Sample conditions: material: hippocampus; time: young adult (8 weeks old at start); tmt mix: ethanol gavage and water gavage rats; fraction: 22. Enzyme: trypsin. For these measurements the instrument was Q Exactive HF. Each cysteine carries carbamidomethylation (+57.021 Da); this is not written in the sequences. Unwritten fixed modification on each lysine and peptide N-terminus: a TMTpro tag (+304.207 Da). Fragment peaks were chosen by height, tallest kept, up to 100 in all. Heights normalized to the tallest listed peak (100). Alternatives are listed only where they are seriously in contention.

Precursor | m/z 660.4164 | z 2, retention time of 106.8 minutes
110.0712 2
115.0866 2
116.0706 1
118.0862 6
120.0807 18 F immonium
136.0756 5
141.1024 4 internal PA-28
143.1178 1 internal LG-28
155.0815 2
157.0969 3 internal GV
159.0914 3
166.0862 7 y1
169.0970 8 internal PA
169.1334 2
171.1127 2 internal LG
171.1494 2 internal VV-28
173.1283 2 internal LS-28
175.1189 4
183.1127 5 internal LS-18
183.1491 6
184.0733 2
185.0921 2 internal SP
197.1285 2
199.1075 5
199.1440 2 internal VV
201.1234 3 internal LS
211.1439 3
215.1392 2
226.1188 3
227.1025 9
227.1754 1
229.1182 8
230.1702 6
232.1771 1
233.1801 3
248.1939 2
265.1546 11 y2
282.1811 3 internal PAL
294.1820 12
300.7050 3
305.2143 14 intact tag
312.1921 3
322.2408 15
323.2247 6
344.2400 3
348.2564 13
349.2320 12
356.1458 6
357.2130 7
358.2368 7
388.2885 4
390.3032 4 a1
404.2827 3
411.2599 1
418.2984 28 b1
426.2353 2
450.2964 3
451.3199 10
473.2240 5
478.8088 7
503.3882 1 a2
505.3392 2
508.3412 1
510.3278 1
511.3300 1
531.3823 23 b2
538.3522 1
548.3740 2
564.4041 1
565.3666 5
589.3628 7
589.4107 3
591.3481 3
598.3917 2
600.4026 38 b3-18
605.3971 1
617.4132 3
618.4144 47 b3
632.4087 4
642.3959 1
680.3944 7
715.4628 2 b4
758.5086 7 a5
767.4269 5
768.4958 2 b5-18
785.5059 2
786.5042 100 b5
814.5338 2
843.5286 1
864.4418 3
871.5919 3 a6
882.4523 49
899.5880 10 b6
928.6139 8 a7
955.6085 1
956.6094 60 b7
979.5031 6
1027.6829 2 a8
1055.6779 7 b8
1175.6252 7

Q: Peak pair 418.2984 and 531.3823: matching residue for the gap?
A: The residue mass of leucine or isoleucine (L/I) is 113.0841, which matches the gap of 113.0839.

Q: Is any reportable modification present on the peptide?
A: No reportable modification.

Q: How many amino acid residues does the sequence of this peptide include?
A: Its length is 10 residues.

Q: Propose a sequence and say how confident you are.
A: LLSPALGVVF
Estimated confidence: confident
Runners-up: nothing close

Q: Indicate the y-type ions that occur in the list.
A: y1 and y2.

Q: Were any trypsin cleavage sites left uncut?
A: None were missed.

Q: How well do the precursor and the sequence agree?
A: The deviation from the calculated m/z of 660.4165 is -0.2 ppm.

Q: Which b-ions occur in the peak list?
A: b1, b2, b3, b4, b5, b6, b7 and b8.